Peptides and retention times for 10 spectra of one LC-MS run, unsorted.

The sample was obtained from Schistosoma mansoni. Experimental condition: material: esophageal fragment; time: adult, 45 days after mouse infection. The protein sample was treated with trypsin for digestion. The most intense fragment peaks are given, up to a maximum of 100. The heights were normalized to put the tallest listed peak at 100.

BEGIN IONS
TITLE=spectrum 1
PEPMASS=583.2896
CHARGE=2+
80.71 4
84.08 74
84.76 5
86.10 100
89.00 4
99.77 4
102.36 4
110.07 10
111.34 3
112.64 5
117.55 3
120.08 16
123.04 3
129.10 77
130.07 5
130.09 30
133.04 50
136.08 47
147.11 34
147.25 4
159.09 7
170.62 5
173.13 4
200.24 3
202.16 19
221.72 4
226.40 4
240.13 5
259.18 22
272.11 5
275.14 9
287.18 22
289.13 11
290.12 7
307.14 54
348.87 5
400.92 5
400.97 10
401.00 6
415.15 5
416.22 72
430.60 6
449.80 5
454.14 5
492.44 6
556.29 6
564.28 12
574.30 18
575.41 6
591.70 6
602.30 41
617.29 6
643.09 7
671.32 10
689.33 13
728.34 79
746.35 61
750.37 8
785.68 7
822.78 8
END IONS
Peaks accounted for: 84.08 imm K-NH3; 86.10 imm L/I; 129.10 y_1-H2O; 130.09 y_1-NH3; 133.04 imm C(cam); 147.11 y_1; 275.14 y_4++; 289.13 y_2-H2O; 290.12 y_2-NH3; 307.14 y_2; 416.22 b_3; 617.29 b_5; 750.37 y_6
Assignment: (ac)-M(ox)LISNKNC(cam)K (0.95)
RT: 80.8 min

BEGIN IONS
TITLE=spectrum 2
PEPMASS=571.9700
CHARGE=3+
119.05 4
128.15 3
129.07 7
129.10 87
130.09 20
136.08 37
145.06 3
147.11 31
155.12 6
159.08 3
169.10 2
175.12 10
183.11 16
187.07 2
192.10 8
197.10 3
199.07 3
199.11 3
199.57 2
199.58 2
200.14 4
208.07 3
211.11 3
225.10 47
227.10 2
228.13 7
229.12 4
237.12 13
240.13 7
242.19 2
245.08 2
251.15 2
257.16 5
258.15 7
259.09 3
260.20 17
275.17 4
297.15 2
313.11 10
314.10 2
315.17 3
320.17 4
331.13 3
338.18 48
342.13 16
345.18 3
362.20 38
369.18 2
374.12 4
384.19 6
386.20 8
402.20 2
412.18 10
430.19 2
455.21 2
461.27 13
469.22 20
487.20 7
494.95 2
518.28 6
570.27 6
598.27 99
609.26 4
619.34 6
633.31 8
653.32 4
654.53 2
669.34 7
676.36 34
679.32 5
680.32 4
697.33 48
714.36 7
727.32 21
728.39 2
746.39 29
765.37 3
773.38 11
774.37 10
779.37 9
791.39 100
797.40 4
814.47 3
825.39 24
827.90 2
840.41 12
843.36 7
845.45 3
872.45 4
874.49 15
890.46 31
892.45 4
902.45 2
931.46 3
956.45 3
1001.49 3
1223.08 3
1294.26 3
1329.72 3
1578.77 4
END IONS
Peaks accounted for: 129.10 y_1-H2O; 130.09 y_1-NH3; 147.11 y_1; 183.11 b_2-NH3; 200.14 b_2; 242.19 y_2-H2O; 260.20 y_2; 297.15 b_3-H2O; 315.17 b_3; 369.18 b_4-NH3; 386.20 b_4; 518.28 y_4; 633.31 y_5; 727.32 b_7; 728.39 y_6-H2O; 746.39 y_6; 840.41 b_8; 874.49 y_7
Assignment: KADAPEDIKIDEEIK (0.99)
RT: 35.3 min

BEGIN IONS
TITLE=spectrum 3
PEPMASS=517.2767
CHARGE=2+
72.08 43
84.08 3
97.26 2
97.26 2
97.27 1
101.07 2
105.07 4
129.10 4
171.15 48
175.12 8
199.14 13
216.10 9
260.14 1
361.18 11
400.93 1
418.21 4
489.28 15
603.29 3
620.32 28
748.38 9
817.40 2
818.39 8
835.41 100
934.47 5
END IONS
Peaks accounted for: 72.08 imm V; 84.08 imm K-NH3; 101.07 imm Q; 171.15 a_2; 175.12 y_1; 199.14 b_2; 216.10 int. SQ; 260.14 int. MK; 361.18 y_3; 418.21 y_7++; 489.28 y_4; 603.29 y_5-NH3; 620.32 y_5; 748.38 y_6; 817.40 y_7-H2O; 818.39 y_7-NH3; 835.41 y_7; 934.47 y_8
Assignment: VVSQMKGER (0.99)
RT: 15.8 min

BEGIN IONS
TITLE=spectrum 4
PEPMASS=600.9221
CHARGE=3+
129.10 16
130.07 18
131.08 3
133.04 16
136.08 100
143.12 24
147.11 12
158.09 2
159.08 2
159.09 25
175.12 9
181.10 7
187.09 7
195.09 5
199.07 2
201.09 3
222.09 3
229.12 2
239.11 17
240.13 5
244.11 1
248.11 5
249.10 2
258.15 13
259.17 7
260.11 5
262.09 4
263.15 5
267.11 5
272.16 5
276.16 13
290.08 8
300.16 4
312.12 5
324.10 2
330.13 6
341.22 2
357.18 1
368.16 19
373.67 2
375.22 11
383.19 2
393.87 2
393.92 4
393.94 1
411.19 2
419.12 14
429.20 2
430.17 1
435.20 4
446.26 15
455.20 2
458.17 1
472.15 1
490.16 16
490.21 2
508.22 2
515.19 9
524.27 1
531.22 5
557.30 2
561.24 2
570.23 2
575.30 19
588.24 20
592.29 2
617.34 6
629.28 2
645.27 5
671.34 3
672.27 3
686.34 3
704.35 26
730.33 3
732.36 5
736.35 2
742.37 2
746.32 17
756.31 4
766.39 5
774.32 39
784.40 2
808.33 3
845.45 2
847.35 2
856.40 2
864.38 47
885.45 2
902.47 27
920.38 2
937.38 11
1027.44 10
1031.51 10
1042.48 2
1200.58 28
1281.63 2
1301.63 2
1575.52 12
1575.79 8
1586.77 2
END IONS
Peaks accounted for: 129.10 y_1-H2O; 133.04 imm C(cam); 136.08 imm Y; 147.11 y_1; 159.09 imm W; 201.09 int. EA; 229.12 int. VE; 239.11 b_2; 244.11 int. GW; 249.10 int. HE-H2O; 258.15 y_2-H2O; 262.09 int. C(cam)E-CO; 267.11 int. HE; 276.16 y_2; 290.08 int. C(cam)E; 300.16 int. EAV; 312.12 int. EEA-H2O; 324.10 int. YC(cam); 330.13 int. EEA; 368.16 b_3; 375.22 y_3; 419.12 int. C(cam)EE; 429.20 int. EEAV; 430.17 int. HEY; 446.26 y_4; 490.16 int. C(cam)EEA; 531.22 b_4; 557.30 y_5-H2O; 570.23 b_5-H2O; 575.30 y_5; 588.24 b_5; 686.34 y_6-H2O; 704.35 y_6; 746.32 a_6; 756.31 b_6-H2O; 774.32 b_6; 847.35 y_7-NH3; 864.38 y_7; 937.38 b_7; 1027.44 y_8
Assignment: THEYGWYC(cam)EEAVEK (0.99)
RT: 39.4 min

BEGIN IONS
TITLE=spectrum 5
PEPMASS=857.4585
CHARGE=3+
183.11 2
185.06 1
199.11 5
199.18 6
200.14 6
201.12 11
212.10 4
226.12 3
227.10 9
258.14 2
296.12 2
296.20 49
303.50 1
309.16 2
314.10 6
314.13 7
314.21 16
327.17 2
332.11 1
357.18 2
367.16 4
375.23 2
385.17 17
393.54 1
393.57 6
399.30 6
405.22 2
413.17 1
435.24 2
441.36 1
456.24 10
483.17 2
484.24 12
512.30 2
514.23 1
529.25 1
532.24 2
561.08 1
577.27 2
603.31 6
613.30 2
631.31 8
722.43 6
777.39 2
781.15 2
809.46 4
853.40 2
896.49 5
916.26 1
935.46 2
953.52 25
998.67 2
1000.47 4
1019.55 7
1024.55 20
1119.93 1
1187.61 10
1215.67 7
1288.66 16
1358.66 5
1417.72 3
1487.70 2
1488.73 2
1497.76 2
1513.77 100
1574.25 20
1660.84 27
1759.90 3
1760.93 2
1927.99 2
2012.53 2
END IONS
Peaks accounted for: 183.11 b_2-H2O; 199.11 int. PE-CO; 201.12 b_2; 226.12 int. PQ; 227.10 int. PE; 258.14 int. SAV; 296.12 int. PES-H2O; 296.20 b_3-H2O; 309.16 int. PQT-H2O; 314.13 int. PES; 314.21 b_3; 327.17 int. PQT; 375.23 y_3; 385.17 int. PESA; 405.22 int. SAVF; 435.24 int. SPIH; 484.24 int. PESAV; 512.30 y_4; 631.31 int. PESAVF; 722.43 y_6; 809.46 y_7; 896.49 y_8; 953.52 y_9; 1024.55 y_10; 1187.61 y_11; 1288.66 y_12; 1513.77 y_14; 1660.84 y_15; 1759.90 y_16; 1927.99 b_19-H2O
Assignment: LSLIPESAVFPQTYAGSSPIHSLR (0.99)
RT: 65.4 min

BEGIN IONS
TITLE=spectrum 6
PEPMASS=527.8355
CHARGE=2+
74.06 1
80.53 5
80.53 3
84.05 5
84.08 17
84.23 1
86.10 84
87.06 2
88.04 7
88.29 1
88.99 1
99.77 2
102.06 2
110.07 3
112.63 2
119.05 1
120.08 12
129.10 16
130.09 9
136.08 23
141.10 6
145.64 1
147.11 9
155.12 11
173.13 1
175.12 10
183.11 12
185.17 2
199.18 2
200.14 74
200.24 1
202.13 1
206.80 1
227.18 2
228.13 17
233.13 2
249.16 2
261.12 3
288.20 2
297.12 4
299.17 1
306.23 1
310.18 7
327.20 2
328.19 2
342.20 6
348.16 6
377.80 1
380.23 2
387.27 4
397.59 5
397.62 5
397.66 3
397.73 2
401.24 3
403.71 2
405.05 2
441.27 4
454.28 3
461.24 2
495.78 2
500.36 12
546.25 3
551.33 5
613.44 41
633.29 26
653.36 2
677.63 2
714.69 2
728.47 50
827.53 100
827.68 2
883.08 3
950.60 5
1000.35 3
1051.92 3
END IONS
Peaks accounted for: 86.10 imm L/I; 87.06 a_1; 88.04 imm D; 175.12 y_1; 199.18 int. LL-CO; 200.14 a_2; 227.18 int. LL; 228.13 b_2; 288.20 y_2; 310.18 b_3-NH3; 327.20 b_3; 328.19 int. IVD; 342.20 int. DLL; 387.27 y_3; 441.27 int. IVDL; 500.36 y_4; 613.44 y_5; 728.47 y_6; 827.53 y_7
Assignment: NIVDLLVIR (0.99)
RT: 68.8 min

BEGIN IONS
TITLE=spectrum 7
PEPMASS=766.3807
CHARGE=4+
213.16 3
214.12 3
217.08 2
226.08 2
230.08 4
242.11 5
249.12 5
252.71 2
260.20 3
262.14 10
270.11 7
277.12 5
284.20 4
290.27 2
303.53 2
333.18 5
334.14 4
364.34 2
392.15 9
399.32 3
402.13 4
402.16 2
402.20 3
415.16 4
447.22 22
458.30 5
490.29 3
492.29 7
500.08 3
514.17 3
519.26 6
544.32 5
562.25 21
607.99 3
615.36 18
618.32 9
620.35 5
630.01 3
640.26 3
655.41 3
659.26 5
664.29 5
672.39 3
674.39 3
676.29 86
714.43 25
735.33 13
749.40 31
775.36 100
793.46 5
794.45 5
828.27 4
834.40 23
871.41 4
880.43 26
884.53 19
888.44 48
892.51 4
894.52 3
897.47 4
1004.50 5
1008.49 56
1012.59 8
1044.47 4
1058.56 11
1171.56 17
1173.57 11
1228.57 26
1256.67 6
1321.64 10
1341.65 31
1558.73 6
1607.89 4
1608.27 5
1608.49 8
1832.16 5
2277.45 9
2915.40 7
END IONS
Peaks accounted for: 213.16 int. VI; 214.12 int. VN; 217.08 int. SE; 230.08 int. ND; 262.14 y_2; 284.20 b_3; 333.18 y_3; 334.14 int. FDA; 402.20 int. SEGK; 415.16 int. NDNA; 447.22 y_4; 492.29 b_5; 562.25 y_5; 620.35 b_6; 659.26 y_6-NH3; 676.29 y_6; 749.40 b_7; 775.36 y_7; 871.41 y_8-NH3; 880.43 b_8; 888.44 y_8; 1008.49 b_9; 1058.56 y_10; 1171.56 b_10; 1173.57 y_11; 1228.57 b_11; 1341.65 b_12
Assignment: LAVAHQEMQYGISEGKFDAVIVNDNADK (0.99)
Looks chimeric with: FEDEQGLVAQLQR (2+), giving 277.12 b_2; 392.15 b_3; 544.32 y_4; 615.36 y_5; 714.43 y_6; 884.53 y_8; 1012.59 y_9; 1256.67 y_11
RT: 52.6 min

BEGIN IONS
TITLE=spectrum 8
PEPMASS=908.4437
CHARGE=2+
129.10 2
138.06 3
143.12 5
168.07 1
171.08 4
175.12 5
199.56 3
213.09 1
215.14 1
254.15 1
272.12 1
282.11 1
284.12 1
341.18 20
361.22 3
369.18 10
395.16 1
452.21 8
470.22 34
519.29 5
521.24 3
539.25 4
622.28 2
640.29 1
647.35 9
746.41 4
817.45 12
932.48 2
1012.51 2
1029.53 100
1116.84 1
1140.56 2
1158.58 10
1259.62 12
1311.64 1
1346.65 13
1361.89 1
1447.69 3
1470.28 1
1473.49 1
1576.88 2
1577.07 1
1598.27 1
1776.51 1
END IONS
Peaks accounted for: 171.08 a_2; 175.12 y_1; 213.09 int. PD; 215.14 int. IT; 284.12 int. PDA; 341.18 a_4; 361.22 y_3; 369.18 b_4; 452.21 b_5-H2O; 470.22 b_5; 519.29 y_5; 539.25 b_6-H2O; 640.29 b_7-H2O; 647.35 y_6; 746.41 y_7; 817.45 y_8; 932.48 y_9; 1012.51 y_10-NH3; 1029.53 y_10; 1140.56 y_11-H2O; 1158.58 y_11; 1259.62 y_12; 1346.65 y_13; 1447.69 y_14
Assignment: (pyro)-QSGITSTEPDAVQSASVR (0.99)
RT: 46.1 min

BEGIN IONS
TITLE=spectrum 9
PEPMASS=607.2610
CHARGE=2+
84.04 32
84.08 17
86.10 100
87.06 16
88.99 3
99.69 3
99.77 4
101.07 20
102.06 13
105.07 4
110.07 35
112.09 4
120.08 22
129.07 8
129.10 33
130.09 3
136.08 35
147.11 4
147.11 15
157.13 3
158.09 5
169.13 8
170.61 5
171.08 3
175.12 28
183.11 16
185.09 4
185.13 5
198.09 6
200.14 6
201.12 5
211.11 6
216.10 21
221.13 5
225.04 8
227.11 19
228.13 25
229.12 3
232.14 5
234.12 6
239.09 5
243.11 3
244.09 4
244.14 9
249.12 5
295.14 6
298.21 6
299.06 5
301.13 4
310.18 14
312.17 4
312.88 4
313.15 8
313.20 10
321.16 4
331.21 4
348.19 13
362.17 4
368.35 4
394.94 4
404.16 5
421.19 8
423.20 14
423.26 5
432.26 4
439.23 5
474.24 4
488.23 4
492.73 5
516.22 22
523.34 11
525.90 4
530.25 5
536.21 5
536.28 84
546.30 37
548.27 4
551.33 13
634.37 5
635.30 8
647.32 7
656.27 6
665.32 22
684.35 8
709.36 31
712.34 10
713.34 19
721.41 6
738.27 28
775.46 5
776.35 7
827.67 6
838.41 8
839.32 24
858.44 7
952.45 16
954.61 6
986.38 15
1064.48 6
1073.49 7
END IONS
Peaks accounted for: 84.08 imm K-NH3; 86.10 imm L/I; 87.06 imm N; 120.08 imm F; 129.10 y_1-H2O; 130.09 y_1-NH3; 147.11 y_1; 200.14 a_2; 211.11 b_2-NH3; 228.13 b_2; 404.16 y_3-NH3; 421.19 y_3; 536.21 y_4; 738.27 y_6; 839.32 y_7; 986.38 y_8
Assignment: INFTSDDC(cam)NK (0.99)
RT: 29.6 min

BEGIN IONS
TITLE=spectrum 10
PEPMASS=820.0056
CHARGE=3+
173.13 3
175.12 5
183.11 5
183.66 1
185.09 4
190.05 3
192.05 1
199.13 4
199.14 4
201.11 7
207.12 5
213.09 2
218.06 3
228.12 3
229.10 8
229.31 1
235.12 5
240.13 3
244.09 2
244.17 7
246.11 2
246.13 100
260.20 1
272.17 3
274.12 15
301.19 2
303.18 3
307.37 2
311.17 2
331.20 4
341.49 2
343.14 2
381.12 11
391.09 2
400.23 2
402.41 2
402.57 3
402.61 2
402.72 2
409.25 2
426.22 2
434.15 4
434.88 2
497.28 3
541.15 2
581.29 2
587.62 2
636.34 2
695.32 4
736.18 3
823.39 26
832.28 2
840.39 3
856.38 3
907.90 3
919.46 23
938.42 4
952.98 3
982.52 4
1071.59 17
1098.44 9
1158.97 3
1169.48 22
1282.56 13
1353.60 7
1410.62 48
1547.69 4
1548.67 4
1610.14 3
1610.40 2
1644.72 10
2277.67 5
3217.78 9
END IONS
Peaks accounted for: 175.12 y_1; 207.12 int. PH-CO; 218.06 int. C(cam)G; 235.12 int. PH; 244.09 int. DQ; 246.13 a_2; 274.12 b_2; 303.18 y_2; 381.12 int. C(cam)GY; 434.15 b_3; 541.15 int. C(cam)GYC(cam); 581.29 y_4; 695.32 y_5; 823.39 y_6; 938.42 y_7; 1098.44 y_8; 1169.48 y_9; 1282.56 y_10; 1353.60 y_11; 1410.62 y_12; 1547.69 y_13; 1644.72 y_14
Assignment: C(cam)IC(cam)GYC(cam)PHGALAC(cam)DQNFMQR (0.99)
RT: 46.1 min